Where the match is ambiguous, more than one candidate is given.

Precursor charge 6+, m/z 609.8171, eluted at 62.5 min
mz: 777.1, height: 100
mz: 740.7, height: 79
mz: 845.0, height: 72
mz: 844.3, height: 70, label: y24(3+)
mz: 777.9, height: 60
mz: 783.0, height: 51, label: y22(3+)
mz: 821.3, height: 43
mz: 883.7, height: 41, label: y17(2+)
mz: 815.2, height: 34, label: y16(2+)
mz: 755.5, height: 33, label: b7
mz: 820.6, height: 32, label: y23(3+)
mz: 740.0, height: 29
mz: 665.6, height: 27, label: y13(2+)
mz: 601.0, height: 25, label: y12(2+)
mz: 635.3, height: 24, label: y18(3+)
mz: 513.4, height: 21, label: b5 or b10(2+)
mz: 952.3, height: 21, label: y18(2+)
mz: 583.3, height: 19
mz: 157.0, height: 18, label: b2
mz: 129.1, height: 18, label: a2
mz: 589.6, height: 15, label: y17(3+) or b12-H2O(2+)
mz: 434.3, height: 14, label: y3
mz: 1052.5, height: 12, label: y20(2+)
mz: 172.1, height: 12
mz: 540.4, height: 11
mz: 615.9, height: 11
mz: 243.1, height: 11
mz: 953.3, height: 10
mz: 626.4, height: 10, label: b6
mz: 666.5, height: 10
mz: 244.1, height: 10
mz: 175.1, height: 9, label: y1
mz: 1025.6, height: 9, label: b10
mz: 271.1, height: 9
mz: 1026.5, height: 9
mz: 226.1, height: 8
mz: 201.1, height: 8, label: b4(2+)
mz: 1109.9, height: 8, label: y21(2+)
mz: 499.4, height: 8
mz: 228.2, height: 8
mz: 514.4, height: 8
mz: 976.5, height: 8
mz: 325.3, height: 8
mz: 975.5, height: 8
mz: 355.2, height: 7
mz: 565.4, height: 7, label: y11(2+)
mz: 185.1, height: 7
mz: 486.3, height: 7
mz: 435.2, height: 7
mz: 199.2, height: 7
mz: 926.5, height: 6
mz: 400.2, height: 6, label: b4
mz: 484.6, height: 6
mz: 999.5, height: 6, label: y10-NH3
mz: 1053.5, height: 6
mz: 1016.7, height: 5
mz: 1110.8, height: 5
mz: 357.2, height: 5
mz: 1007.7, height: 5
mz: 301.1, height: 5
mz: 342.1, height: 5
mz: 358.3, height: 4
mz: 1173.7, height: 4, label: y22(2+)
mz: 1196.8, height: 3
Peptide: VGDKLLEVNGVALQDAEHHEAVEALRGAGAAVQMR, probability 0.99
Formula: C155H257N49O51S
Mass error: -4.2 ppm
Bonds covered: 18 of 34
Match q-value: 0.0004
Stretches of unproven order: V1-G2, D3-K4, V8-G10, A16-E17, E20-V22, L25-V32, Q33-M34

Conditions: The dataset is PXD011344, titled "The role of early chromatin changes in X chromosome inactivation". Species sampled: Mus musculus. Experimental condition: strain: TX1072 female embryonic stem cell line or derived clone; material: embryonic stem cell nuclear extract; extract: anti-FLAG immunoprecipitation, on-bead digest. Cleavage enzyme: trypsin. Acquired on Orbitrap Fusion with HCD. Fragment m/z values are accurate only to about 0.5.